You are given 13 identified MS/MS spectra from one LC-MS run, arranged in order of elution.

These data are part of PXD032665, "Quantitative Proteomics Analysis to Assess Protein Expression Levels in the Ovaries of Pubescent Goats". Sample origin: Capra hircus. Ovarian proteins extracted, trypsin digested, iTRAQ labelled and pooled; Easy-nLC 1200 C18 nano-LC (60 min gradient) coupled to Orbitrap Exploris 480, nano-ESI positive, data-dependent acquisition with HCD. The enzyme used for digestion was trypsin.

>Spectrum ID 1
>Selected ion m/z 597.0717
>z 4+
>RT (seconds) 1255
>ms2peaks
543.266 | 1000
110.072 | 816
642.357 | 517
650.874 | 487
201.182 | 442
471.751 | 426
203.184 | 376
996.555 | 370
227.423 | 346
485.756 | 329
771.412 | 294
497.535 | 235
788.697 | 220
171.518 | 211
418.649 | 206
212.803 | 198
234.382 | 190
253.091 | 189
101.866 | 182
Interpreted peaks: {"y5": 642.357, "y6": 771.412, "y8^2": 650.874, "b6^2": 485.756, "b7^2": 543.266, "int(HD)": 253.091, "imm H": 110.072}
Match: (+304.21)-RGEEGHDPK(+304.21)EPEQLR
Match probability: 90%
PTMs: an iTRAQ 8-plex tag on the N-terminus and an iTRAQ 8-plex tag on K9; Theoretical neutral mass: 2384.2658 Da; Bond coverage: 4 of 14; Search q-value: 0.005

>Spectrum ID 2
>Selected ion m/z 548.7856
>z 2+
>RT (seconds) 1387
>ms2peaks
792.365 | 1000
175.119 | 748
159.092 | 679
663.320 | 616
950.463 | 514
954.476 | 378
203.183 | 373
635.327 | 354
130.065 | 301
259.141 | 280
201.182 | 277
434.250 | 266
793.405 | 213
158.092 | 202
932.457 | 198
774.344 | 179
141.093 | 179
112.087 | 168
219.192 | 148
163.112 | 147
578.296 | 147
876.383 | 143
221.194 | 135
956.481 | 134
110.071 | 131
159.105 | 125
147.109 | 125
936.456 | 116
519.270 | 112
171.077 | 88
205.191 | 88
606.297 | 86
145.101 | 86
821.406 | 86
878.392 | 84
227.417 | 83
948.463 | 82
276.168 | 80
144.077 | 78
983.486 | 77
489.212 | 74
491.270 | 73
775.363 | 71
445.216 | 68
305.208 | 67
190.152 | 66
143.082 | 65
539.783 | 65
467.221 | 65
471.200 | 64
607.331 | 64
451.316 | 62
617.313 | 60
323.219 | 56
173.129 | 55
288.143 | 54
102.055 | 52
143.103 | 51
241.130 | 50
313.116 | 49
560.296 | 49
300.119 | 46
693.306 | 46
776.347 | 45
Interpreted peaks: {"y1": 175.119, "y2": 276.168, "y4": 519.270, "y5": 606.297, "y6": 663.320, "b1": 434.250, "b2": 491.270, "b4": 635.327, "b5": 821.406, "y1-NH3": 158.092, "y2-NH3": 259.141, "y3-NH3": 445.216, "b3-H2O": 560.296, "b4-H2O": 617.313, "a4": 607.331, "prec-H2O^2": 539.783, "imm E": 102.055, "imm R-NH3": 112.087, "imm W": 159.092}
Match: (+304.21)-EGSGWTR
Match probability: 99%
PTMs: an iTRAQ 8-plex tag on the N-terminus; Theoretical neutral mass: 1095.5616 Da; Bond coverage: 6 of 6; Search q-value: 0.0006

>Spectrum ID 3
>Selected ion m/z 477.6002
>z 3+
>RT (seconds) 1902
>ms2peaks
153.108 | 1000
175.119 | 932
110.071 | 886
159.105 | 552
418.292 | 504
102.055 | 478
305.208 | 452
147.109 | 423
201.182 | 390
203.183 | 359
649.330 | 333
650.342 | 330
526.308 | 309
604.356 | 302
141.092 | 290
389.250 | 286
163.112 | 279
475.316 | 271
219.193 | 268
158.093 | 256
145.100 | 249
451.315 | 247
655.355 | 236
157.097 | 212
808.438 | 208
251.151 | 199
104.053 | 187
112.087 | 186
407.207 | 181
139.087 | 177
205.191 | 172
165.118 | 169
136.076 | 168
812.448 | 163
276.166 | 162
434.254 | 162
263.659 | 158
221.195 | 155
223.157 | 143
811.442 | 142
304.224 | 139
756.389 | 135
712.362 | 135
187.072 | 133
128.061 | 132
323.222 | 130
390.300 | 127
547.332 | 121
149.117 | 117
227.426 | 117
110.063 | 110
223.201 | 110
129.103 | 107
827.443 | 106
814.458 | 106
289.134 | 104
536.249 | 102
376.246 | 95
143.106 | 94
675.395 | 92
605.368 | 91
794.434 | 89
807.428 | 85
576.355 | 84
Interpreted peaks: {"y1": 175.119, "y2": 276.166, "y3": 389.250, "y4": 526.308, "y4^2": 263.659, "y5": 655.355, "y6": 756.389, "y7": 827.443, "b1": 418.292, "b2": 475.316, "b3": 604.356, "b4": 675.395, "y1-NH3": 158.093, "a1": 390.300, "a3": 576.355, "imm E": 102.055, "imm H": 110.071, "imm R-NH3": 112.087}
Match: (+304.21)-IGEATEHLTR
Match probability: 99%
PTMs: an iTRAQ 8-plex tag on the N-terminus; Theoretical neutral mass: 1429.7832 Da; Bond coverage: 9 of 9; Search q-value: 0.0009

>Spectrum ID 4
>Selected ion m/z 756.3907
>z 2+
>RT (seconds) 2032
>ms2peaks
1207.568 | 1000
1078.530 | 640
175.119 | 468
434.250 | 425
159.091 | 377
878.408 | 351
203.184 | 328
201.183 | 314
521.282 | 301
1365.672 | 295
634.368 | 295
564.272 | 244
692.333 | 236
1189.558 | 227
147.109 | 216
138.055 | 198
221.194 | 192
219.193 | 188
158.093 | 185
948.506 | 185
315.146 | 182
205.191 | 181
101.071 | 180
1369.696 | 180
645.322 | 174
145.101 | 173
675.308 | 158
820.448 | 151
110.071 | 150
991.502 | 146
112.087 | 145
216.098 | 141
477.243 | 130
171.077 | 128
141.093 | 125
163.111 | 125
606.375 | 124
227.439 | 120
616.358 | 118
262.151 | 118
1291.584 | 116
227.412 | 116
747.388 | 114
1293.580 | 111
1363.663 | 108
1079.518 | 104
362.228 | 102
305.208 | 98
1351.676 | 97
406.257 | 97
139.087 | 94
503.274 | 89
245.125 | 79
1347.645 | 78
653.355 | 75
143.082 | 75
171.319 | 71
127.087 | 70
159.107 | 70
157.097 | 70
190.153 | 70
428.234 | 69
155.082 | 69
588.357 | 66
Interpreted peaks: {"y1": 175.119, "y2": 262.151, "y4": 477.243, "y5": 564.272, "y6": 692.333, "y7": 878.408, "y8": 991.502, "y9": 1078.530, "b1": 434.250, "b2": 521.282, "b3": 634.368, "b4": 820.448, "b5": 948.506, "y1-NH3": 158.093, "y2-NH3": 245.125, "y6-NH3": 675.308, "b2-H2O": 503.274, "b3-H2O": 616.358, "a1": 406.257, "a3": 606.375, "prec-H2O^2": 747.388, "int(QS)": 216.098, "int(WQ)": 315.146, "imm Q": 101.071, "imm R-NH3": 112.087, "imm W": 159.091}
Match: (+304.21)-ESLWQSSQSR
Match probability: 99%
PTMs: an iTRAQ 8-plex tag on the N-terminus; Theoretical neutral mass: 1510.7683 Da; Bond coverage: 8 of 9; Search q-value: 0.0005

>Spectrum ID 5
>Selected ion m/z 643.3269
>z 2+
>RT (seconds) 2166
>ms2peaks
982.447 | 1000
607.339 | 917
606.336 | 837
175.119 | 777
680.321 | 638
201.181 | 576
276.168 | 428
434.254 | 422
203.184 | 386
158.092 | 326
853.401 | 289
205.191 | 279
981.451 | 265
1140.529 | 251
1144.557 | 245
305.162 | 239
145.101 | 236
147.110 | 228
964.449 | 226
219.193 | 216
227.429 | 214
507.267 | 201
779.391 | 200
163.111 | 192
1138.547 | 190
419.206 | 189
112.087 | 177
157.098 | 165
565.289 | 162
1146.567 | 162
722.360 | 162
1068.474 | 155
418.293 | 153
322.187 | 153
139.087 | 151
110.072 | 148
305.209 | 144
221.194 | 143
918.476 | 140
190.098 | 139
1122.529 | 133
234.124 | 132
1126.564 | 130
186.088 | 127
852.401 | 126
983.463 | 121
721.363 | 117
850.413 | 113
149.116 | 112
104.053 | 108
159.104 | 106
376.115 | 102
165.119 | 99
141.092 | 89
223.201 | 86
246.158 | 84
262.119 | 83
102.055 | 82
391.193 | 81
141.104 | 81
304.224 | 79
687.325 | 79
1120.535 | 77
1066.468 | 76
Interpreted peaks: {"y1": 175.119, "y2": 322.187, "y4": 507.267, "y5": 606.336, "y6": 721.363, "y7": 852.401, "b1": 434.254, "b3": 680.321, "b4": 779.391, "y1-NH3": 158.092, "y2-NH3": 305.162, "y3-NH3": 419.206, "imm E": 102.055, "imm M": 104.053, "imm R-NH3": 112.087}
Match: (+304.21)-EMDVANFR
Match probability: 99%
PTMs: an iTRAQ 8-plex tag on the N-terminus; Theoretical neutral mass: 1284.6439 Da; Bond coverage: 6 of 7; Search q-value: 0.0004

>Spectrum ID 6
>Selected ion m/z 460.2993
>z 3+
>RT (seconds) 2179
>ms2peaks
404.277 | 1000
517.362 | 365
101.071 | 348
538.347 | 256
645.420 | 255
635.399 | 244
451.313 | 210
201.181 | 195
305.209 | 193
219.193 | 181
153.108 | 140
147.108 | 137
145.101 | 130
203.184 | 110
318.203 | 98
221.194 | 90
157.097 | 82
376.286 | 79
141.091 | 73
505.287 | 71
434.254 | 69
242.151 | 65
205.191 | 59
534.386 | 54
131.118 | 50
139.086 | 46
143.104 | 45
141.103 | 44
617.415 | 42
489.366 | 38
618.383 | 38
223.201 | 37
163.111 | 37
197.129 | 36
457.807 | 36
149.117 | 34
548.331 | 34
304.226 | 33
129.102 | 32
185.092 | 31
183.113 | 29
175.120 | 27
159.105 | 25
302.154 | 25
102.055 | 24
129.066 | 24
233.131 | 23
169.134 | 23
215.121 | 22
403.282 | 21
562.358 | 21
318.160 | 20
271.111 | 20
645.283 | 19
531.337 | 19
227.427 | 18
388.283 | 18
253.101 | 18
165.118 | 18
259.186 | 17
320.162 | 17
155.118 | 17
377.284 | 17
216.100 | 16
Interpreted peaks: {"y1": 451.313, "y2": 538.347, "y3": 635.399, "y3^2": 318.203, "b1": 404.277, "b2": 517.362, "b3": 645.420, "a1": 376.286, "a2": 489.366, "int(PS-CO)": 157.097, "int(VP-CO)": 169.134, "int(PS)": 185.092, "int(VP)": 197.129, "int(IQ)": 242.151, "imm Q": 101.071, "whole tag": 305.209}
Match: (+304.21)-VIQVPSK(+304.21)
Match probability: 95%
PTMs: an iTRAQ 8-plex tag on the N-terminus and an iTRAQ 8-plex tag on K7; Theoretical neutral mass: 1377.8805 Da; Bond coverage: 6 of 6; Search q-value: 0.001

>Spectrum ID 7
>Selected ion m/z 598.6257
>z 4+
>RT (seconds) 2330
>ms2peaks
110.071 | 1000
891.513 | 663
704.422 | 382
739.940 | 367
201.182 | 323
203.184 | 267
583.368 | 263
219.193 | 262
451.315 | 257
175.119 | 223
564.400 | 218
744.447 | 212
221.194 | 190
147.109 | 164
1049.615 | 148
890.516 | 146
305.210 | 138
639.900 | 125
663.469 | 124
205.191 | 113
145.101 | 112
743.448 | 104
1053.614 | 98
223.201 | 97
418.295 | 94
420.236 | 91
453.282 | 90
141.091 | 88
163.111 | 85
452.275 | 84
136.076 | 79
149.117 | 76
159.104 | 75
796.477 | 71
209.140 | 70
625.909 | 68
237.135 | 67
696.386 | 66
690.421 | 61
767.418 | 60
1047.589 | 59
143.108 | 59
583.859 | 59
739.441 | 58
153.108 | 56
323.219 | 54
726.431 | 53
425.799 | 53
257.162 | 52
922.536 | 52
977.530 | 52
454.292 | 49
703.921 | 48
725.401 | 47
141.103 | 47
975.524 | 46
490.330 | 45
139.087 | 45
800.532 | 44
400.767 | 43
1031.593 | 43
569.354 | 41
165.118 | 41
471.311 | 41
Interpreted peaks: {"y1": 451.315, "y2": 564.400, "y3": 663.469, "y4": 800.532, "y4^2": 400.767, "y5^3": 305.210, "b1": 418.295, "b2^2": 425.799, "b7^2": 639.900, "b8^2": 704.422, "b9^2": 739.940, "b10^2": 796.477, "y10-H2O^2": 690.421, "imm H": 110.071}
Match: (+304.21)-LK(+304.21)GSGNLEAIHVIK(+304.21)
Match probability: 99%
PTMs: an iTRAQ 8-plex tag on the N-terminus, an iTRAQ 8-plex tag on K2 and an iTRAQ 8-plex tag on K14; Theoretical neutral mass: 2390.4777 Da; Bond coverage: 9 of 13; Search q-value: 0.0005

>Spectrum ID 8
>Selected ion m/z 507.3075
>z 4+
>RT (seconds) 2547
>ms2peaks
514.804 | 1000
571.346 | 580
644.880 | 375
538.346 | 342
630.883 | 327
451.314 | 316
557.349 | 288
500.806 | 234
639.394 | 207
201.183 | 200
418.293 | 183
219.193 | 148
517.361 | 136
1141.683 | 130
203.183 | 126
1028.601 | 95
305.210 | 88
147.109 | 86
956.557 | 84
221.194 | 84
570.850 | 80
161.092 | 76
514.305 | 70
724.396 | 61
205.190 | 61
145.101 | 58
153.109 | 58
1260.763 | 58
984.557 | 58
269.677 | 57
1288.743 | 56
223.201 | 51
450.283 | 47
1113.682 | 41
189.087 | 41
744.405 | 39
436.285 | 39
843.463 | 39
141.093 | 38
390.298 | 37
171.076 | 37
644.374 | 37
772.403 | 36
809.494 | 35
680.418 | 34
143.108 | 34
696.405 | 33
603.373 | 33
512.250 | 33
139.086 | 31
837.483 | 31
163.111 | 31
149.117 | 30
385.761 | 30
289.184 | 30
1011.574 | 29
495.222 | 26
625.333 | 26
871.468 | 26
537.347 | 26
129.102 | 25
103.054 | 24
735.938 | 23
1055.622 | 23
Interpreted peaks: {"y1": 451.314, "y2": 538.346, "y2^2": 269.677, "y3": 639.394, "b1": 418.293, "b2": 517.361, "b4^2": 385.761, "b5^2": 450.283, "b6": 1028.601, "b6^2": 514.804, "b7": 1141.683, "b7^2": 571.346, "b8": 1288.743, "b8^2": 644.880, "b6-NH3": 1011.574, "b10-H2O^2": 735.938, "a1": 390.298, "a7": 1113.682, "a8": 1260.763, "int(TS-CO)": 161.092, "int(TS-H2O)": 171.076, "int(TS)": 189.087, "whole tag": 305.210}
Match: (+304.21)-LVPREELFVTSK(+304.21)
Match probability: 99%
PTMs: an iTRAQ 8-plex tag on the N-terminus and an iTRAQ 8-plex tag on K12; Theoretical neutral mass: 2025.2084 Da; Bond coverage: 10 of 11; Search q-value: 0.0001

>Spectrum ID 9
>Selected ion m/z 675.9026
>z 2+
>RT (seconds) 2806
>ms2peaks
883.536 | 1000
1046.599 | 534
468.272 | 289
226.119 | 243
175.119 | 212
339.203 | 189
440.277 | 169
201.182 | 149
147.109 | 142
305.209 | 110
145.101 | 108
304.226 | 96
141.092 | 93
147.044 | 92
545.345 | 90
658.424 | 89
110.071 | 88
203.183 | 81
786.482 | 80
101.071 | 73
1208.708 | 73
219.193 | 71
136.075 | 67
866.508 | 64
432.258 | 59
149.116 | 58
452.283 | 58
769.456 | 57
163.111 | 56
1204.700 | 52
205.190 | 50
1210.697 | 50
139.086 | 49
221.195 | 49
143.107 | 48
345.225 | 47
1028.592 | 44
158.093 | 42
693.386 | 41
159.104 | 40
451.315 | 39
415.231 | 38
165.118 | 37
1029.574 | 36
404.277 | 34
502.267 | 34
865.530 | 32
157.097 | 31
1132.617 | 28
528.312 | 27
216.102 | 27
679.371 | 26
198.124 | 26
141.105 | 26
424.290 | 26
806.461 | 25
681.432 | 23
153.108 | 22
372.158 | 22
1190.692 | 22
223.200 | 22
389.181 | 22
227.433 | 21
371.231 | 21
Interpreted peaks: {"y1": 175.119, "y3": 345.225, "y4": 432.258, "y5": 545.345, "y6": 658.424, "y7": 786.482, "y8": 883.536, "b1": 468.272, "b3": 693.386, "b4": 806.461, "y1-NH3": 158.093, "y4-NH3": 415.231, "y5-NH3": 528.312, "y7-NH3": 769.456, "y8-H2O": 865.530, "y8-NH3": 866.508, "a1": 440.277, "int(PQ-CO)": 198.124, "int(PQ)": 226.119, "int(PQL)": 339.203, "int(LLSG)": 371.231, "int(PQLL)": 452.283, "imm Q": 101.071, "imm Y": 136.075}
Match: (+304.21)-YPQLLSGIR
Match probability: 99%
PTMs: an iTRAQ 8-plex tag on the N-terminus; Theoretical neutral mass: 1349.7974 Da; Bond coverage: 7 of 8; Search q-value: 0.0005

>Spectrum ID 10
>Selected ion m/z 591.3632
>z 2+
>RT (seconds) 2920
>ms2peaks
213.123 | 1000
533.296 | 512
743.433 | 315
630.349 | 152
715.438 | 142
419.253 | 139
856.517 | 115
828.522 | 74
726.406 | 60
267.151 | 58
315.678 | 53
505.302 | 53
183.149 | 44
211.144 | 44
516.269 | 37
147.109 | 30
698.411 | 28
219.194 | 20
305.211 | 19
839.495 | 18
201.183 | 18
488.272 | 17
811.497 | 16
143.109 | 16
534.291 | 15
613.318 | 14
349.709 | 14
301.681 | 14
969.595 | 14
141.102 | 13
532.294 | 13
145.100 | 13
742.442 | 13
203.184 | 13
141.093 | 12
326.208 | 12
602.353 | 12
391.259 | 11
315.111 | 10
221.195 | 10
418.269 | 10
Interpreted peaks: {"y2": 213.123, "y3": 326.208, "b1": 419.253, "b2": 533.296, "b3": 630.349, "b4": 743.433, "b5": 856.517, "b6": 969.595, "b2-NH3": 516.269, "b3-NH3": 613.318, "b4-NH3": 726.406, "b5-NH3": 839.495, "a1": 391.259, "a2": 505.302, "a3": 602.353, "a4": 715.438, "a5": 828.522, "int(PL-CO)": 183.149, "int(PL)": 211.144, "whole tag": 305.211}
Match: (+304.21)-NNPLILPP
Match probability: 99%
PTMs: an iTRAQ 8-plex tag on the N-terminus; Theoretical neutral mass: 1180.7123 Da; Bond coverage: 6 of 7; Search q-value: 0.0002

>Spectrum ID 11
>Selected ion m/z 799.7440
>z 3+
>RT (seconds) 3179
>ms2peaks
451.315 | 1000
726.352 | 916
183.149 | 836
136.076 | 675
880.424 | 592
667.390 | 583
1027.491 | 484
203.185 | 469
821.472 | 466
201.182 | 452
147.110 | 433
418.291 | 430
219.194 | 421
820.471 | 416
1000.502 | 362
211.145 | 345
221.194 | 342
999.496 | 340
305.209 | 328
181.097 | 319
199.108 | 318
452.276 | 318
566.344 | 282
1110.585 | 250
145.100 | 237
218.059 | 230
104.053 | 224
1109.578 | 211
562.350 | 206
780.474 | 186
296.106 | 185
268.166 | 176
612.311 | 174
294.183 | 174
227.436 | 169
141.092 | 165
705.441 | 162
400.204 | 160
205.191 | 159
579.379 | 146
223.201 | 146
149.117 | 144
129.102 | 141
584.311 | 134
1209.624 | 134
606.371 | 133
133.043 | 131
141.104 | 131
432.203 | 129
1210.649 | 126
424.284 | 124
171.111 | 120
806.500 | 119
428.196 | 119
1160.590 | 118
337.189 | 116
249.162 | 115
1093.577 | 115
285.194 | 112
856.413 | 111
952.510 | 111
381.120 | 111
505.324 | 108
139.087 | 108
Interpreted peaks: {"y1": 451.315, "y2": 566.344, "y3": 667.390, "y4": 780.474, "y7": 1160.590, "b1": 452.276, "b2": 612.311, "b3": 726.352, "b5": 880.424, "b6": 1027.491, "a1": 424.284, "a2": 584.311, "a6": 999.496, "int(PIG)": 268.166, "int(GC(+57.02)Y)": 381.120, "int(PIGC(+57.02))": 428.196, "imm C(cam)": 133.043, "imm Y": 136.076, "a6 13C": 1000.502}
Match: (+304.21)-FC(+57.02)NPGFPIGC(+57.02)YITDK(+304.21)
Match probability: 99%
PTMs: an iTRAQ 8-plex tag on the N-terminus, carbamidomethylation on C2, carbamidomethylation on C10 and an iTRAQ 8-plex tag on K15; Theoretical neutral mass: 2396.2118 Da; Bond coverage: 10 of 14; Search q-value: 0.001
Probably mixed in: (+304.21)-LSTVDMTGVPTLANLQK(+304.21)/3 at m/z 799.46, with b2 505.324, b3 606.371, b4 705.441, y4 806.500, b5 820.471, b8 1109.578

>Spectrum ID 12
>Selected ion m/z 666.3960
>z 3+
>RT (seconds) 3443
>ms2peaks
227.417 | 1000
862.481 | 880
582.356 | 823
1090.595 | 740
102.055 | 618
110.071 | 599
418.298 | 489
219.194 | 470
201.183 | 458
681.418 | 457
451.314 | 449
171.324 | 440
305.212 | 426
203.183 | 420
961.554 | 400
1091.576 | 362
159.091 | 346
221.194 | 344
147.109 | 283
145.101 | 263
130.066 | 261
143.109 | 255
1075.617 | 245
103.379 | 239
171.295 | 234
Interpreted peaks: {"y1": 451.314, "y2": 582.356, "y3": 681.418, "b1": 418.298, "b5": 862.481, "b6": 961.554, "b7": 1090.595, "imm E": 102.055, "whole tag": 305.212}
Match: (+304.21)-ITVDEVELLVMK(+304.21)
Match probability: 99%
PTMs: an iTRAQ 8-plex tag on the N-terminus and an iTRAQ 8-plex tag on K12; Theoretical neutral mass: 1996.1740 Da; Bond coverage: 7 of 11; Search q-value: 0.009

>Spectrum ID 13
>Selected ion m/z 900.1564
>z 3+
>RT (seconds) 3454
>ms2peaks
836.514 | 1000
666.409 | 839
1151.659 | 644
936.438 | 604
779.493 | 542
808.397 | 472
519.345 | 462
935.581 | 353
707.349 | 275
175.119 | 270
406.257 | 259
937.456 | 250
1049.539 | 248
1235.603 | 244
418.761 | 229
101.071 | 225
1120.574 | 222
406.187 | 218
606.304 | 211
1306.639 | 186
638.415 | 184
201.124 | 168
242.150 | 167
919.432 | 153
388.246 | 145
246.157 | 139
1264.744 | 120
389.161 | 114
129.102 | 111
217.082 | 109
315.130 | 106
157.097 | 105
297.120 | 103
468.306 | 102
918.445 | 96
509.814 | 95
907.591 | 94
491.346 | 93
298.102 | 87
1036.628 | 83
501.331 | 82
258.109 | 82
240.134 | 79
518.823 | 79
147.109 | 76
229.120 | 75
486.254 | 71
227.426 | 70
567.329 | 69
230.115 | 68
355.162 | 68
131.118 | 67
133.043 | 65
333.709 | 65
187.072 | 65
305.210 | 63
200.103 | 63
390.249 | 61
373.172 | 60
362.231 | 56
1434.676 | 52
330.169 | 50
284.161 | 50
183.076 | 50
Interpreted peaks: {"y1": 175.119, "y2": 246.157, "y3": 406.187, "y5": 606.304, "y6": 707.349, "y7": 808.397, "y8": 936.438, "y9": 1049.539, "y10": 1120.574, "y11": 1235.603, "y12": 1306.639, "y13": 1434.676, "b1": 406.257, "b2": 519.345, "b3": 666.409, "b4": 779.493, "b5": 836.514, "b6": 935.581, "b7": 1036.628, "b8": 1151.659, "b9": 1264.744, "y3-NH3": 389.161, "y8-H2O": 918.445, "y8-NH3": 919.432, "b2-H2O": 501.331, "a2": 491.346, "a3": 638.415, "a6": 907.591, "int(GV-CO)": 129.102, "int(GV)": 157.097, "int(AD)": 187.072, "int(QA)": 200.103, "int(VT)": 201.124, "int(TD)": 217.082, "int(QT)": 230.115, "int(LQ)": 242.150, "int(ADA)": 258.109, "int(QAD)": 315.130, "int(GVTD)": 373.172, "imm Q": 101.071, "imm C(cam)": 133.043, "whole tag": 305.210}
Match: (+304.21)-TLFLGVTDLQADAIQTTSLC(+57.02)AR
Match probability: 90%
PTMs: an iTRAQ 8-plex tag on the N-terminus and carbamidomethylation on C20; Theoretical neutral mass: 2697.4314 Da; Bond coverage: 20 of 21; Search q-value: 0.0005